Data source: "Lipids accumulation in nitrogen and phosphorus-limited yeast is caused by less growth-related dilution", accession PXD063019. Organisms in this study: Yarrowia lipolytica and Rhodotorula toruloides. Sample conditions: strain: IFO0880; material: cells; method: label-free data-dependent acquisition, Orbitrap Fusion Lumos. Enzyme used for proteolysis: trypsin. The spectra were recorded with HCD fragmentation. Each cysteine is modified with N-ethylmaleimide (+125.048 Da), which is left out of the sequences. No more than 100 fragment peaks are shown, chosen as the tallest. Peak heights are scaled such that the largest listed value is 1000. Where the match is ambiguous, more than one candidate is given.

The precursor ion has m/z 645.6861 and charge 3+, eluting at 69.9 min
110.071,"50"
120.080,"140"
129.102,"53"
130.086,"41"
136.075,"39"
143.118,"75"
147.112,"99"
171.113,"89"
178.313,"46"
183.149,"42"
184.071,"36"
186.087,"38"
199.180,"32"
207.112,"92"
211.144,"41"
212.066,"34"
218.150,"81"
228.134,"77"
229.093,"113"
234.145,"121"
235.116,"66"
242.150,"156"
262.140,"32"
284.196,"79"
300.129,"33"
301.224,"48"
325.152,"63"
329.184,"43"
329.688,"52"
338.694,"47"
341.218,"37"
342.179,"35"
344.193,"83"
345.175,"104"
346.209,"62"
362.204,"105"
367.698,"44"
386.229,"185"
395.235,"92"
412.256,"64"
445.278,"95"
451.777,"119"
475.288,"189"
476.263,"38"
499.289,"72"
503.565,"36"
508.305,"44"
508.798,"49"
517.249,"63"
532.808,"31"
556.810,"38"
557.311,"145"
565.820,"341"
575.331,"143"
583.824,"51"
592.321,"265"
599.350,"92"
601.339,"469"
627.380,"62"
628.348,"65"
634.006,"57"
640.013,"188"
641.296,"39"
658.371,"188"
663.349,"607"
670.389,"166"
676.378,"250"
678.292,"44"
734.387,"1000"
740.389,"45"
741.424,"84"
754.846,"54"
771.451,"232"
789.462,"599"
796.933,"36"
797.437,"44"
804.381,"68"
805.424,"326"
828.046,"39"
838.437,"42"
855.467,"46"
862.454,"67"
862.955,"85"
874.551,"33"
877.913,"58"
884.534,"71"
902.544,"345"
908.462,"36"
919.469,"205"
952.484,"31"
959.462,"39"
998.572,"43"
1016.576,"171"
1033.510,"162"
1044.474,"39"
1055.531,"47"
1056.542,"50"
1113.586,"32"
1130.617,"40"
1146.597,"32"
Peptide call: HPQLVTLLNNAAAM(ox)VQAK (very strong)
Modifications: oxidation on M14 | Formula: C84H143N25O25S | Precursor error: -2.2 ppm | Order not fixed by the main ion series: H1-P2, Q3-L4, A13-M14
Annotation: 147.11 y1; 218.15 y2; 346.21 y3; 445.28 y4; 663.35 y6; 734.39 y7; 367.70 y7++; 805.42 y8; 919.47 y9; 1033.51 y10; 1146.60 y11; 235.12 b2; 476.26 b4; 575.33 b5; 676.38 b6; 338.69 b6++; 789.46 b7; 395.24 b7++; 902.54 b8; 451.78 b8++; 508.80 b9++; 565.82 b10++; 601.34 b11++; 129.10 y1-H2O; 130.09 y1-NH3; 329.18 y3-NH3; 599.35 y6-CH4SO; 670.39 y7-CH4SO; 741.42 y8-CH4SO; 855.47 y9-CH4SO; 658.37 b6-H2O; 329.69 b6-H2O++; 771.45 b7-H2O; 386.23 b7-H2O++; 884.53 b8-H2O; 998.57 b9-H2O; 556.81 b10-H2O++; 628.35 b12-NH3++; 874.55 a8; 640.01 precursor-NH3+++; 186.09 int. NA; 228.13 int. LN; 229.09 int. NN; 242.15 int. QL; 300.13 int. NNA; 341.22 int. QLV; 342.18 int. LNN; 110.07 Imm-H